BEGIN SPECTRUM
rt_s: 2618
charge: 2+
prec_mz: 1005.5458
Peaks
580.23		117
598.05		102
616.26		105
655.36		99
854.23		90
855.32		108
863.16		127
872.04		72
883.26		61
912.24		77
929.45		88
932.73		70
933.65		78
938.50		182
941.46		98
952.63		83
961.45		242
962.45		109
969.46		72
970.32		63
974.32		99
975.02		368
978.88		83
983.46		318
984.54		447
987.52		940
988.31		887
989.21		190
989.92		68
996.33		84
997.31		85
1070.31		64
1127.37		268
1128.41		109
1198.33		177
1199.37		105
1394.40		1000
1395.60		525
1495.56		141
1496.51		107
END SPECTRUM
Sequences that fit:
1. SVVQTTPVAGSQSLSSGTVAK[Label:13C(6)], 99%
Mods: a heavy SILAC label on K21
Precursor mass error: +1.7 ppm
Backbone bonds with an ion: 9 of 20
Source protein: Serine/arginine repetitive matrix protein 2 (Srrm2, Q8BTI8)
Residues: 2416-2436
Protein's organism: Mus musculus
Observed mass: 2009.077 Da
Interpreted peaks: b(6)-H2O = 598.05 | b(6) = 616.26 | y(7) = 655.36 | y(9) = 855.32 | y(18)(2+) = 863.16 | b(9) = 883.26 | y(10) = 983.46 | precursor-H2O(2+) = 996.33 | y(11) = 1070.31 | y(12) = 1127.37 | y(12) iso1 = 1128.41 | y(13) = 1198.33 | y(13) iso1 = 1199.37 | y(15) = 1394.40 | y(16) = 1495.56 | y(16) iso1 = 1496.51

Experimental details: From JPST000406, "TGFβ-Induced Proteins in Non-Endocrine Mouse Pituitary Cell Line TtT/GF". This one is from Mus musculus. Enzyme used for proteolysis: trypsin. Instrument = LTQ Orbitrap. Low-resolution MS/MS; allow 0.5 m/z on fragment masses.